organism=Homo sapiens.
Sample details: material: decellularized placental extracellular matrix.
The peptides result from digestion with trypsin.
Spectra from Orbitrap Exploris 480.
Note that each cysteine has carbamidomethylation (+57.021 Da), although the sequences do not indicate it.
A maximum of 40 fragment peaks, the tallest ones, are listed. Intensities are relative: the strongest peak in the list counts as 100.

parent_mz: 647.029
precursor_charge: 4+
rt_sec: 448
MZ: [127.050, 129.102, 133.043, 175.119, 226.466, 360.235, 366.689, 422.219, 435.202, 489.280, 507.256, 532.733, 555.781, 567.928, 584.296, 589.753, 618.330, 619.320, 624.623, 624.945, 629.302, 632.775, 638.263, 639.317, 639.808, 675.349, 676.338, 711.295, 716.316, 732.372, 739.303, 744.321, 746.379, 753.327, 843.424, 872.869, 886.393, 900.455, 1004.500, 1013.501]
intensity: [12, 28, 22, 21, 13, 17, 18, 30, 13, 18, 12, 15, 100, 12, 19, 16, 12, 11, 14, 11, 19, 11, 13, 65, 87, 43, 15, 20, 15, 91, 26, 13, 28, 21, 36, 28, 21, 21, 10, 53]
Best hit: TQHHTACIDNNECGSQPSLCGAK - highly likely
Explained intensity: 22% | Bonds covered: 5 of 22 | From protein: Fibrillin-2 (FBN2, P35556) | Residues: 2563-2585
Peak assignments:
mz,ion
129.102,y1-H2O
133.043,imm C(cam)
366.689,y7^2+
435.202,y4
532.733,b9^2+
589.753,b10^2+
638.263,b11-NH3^2+
711.295,b12^2+
732.372,y7